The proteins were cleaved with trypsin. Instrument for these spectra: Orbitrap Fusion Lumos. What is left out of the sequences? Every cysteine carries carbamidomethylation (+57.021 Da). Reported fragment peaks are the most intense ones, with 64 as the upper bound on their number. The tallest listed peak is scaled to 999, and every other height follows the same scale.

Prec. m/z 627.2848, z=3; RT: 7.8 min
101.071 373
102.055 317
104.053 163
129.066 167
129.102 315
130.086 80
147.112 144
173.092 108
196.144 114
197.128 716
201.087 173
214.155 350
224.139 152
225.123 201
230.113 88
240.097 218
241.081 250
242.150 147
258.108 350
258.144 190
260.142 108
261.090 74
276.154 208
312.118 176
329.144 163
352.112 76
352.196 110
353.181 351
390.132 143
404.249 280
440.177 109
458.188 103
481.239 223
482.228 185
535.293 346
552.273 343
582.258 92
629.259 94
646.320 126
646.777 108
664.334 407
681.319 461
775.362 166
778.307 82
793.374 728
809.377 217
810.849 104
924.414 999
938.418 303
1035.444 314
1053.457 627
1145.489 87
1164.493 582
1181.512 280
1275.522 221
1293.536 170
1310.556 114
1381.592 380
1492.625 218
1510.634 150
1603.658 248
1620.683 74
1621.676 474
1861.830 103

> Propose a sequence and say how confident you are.
1) QLQEAEQEMEEMKEK (confident, 99%)

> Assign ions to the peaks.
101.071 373 a1
102.055 317 immonium E
104.053 163 immonium M
129.066 167 unassigned
129.102 315 y1-H2O
130.086 80 y1-NH3
147.112 144 y1
173.092 108 internal EA-CO
196.144 114 unassigned
197.128 716 unassigned
201.087 173 internal EA
214.155 350 a2
224.139 152 b2-H2O
225.123 201 b2-NH3
230.113 88 internal QE-CO
240.097 218 internal QE-H2O
241.081 250 unassigned
242.150 147 b2
258.108 350 internal QE
258.144 190 y2-H2O
260.142 108 internal MK
261.090 74 internal EM
276.154 208 y2
312.118 176 unassigned
329.144 163 internal QEA
352.112 76 unassigned
352.196 110 b3-H2O
353.181 351 b3-NH3
390.132 143 internal EME
404.249 280 y3
440.177 109 unassigned
458.188 103 internal QEAE
481.239 223 b4-H2O
482.228 185 b4-NH3
535.293 346 y4
552.273 343 b5-H2O
582.258 92 y9-H2O 2+
629.259 94 unassigned
646.320 126 y5-H2O
646.777 108 y10-H2O 2+
664.334 407 y5
681.319 461 b6-H2O
775.362 166 y6-H2O
778.307 82 unassigned
793.374 728 y6
809.377 217 b7-H2O
810.849 104 y13-H2O 2+
924.414 999 y7
938.418 303 b8-H2O
1035.444 314 y8-H2O
1053.457 627 y8
1145.489 87 unassigned
1164.493 582 y9-NH3
1181.512 280 y9
1275.522 221 unassigned
1293.536 170 y10-NH3
1310.556 114 y10
1381.592 380 y11
1492.625 218 y12-H2O
1510.634 150 y12
1603.658 248 unassigned
1620.683 74 y13-H2O
1621.676 474 y13-NH3
1861.830 103 unassigned